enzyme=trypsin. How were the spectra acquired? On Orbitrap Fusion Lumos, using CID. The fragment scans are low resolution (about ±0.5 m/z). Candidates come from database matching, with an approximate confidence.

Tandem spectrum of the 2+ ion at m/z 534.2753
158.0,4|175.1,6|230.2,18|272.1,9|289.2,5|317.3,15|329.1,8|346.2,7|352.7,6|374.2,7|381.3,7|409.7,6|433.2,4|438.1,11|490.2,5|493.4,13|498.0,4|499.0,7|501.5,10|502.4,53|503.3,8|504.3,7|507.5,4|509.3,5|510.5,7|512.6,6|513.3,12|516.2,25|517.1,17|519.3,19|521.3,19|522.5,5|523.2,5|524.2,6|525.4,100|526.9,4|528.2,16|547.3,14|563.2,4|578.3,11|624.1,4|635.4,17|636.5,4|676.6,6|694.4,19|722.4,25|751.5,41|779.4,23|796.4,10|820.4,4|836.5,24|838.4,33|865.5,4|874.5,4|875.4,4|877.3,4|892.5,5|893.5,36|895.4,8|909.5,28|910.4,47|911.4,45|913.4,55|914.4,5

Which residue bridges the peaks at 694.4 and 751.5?
They sit 57.1 apart, and that matches glycine (G) (residue mass 57.0).

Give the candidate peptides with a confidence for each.
[TMT6plex]-SGFGGSGGGR - 99%

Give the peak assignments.
175.1: y(1) +R
433.2: y(5)
490.2: y(6) +G
547.3: y(7) +G
694.4: y(8) +F
751.5: y(9) +G
317.3: b(1) +[TMT6plex]-S
374.2: b(2) +G
521.3: b(3) +F
578.3: b(4) +G
635.4: b(5) +G
722.4: b(6) +S
779.4: b(7) +G
836.5: b(8) +G
893.5: b(9) +G
272.1: y(3)-NH3
329.1: y(4)-NH3
493.4: a(3)
865.5: a(9)
525.4: p-H2O(2+)
522.5: b(3) 13C
636.5: b(5) 13C

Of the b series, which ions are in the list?
b1, b2, b3, b4, b5, b6, b7, b8 and b9.

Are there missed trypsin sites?
No missed sites.